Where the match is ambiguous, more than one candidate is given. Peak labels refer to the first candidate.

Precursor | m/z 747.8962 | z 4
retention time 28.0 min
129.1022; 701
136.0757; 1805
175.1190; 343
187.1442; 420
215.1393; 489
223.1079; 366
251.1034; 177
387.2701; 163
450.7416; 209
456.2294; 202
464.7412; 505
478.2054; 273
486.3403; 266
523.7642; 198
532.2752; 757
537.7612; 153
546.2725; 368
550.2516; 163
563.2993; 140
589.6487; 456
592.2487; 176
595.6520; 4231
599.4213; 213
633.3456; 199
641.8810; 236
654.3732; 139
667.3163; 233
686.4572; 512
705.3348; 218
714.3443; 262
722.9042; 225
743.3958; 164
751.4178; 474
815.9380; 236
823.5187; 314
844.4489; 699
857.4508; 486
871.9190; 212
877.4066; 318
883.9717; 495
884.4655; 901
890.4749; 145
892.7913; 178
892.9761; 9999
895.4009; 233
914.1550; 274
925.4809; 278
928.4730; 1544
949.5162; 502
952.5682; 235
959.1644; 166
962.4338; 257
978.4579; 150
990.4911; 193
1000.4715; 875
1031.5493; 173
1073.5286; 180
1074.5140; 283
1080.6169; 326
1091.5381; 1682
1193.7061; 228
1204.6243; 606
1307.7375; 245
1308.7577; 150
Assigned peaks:
immonium Y: 136.0757
y1: 175.1190
a2: 187.1442
b2: 215.1393
y3: 387.2701
b9-NH3^2: 456.2294
b9^2: 464.7412
int PGEGH: 478.2054
y4: 486.3403
b10-NH3^2: 537.7612
b10^2: 546.2725
y15^3: 563.2993
int PGEGHN: 592.2487
y16^3: 595.6520
y5: 599.4213
y17^3: 633.3456
y11^2: 654.3732
y6: 686.4572
y12^2: 722.9042
b7: 743.3958
y13^2: 751.4178
y14^2: 815.9380
y7: 823.5187
y15^2: 844.4489
y16-H2O^2: 883.9717
y16-NH3^2: 884.4655
y16^2: 892.9761
y25^3: 925.4809
b9: 928.4730
y17^2: 949.5162
y8: 952.5682
y26^3: 959.1644
b10-H2O: 1073.5286
b10-NH3: 1074.5140
y9: 1080.6169
b10: 1091.5381
y10: 1193.7061
b11: 1204.6243
y11: 1307.7375
Leading candidate: LTN(deam)GKEVNAYIPGEGHNLQEHSIVLVR (90%)
Formula: C131H210N38O42 | Error: +3.1 ppm | Bond coverage: 20 of 26 | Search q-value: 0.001 | Source protein: Small ribosomal subunit protein uS12 (rpsL, F0REY8) | Location: 57-83 | Neutral mass: 2987.556 Da

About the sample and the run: The study's record names Cellulophaga lytica and Pseudosulfitobacter pseudonitzschiae. The sample: material: cells from agar colonies; medium: RMAR agar (1.2% agar). Digested with trypsin. Acquisition details: instrument Orbitrap Exploris 480, fragmentation HCD.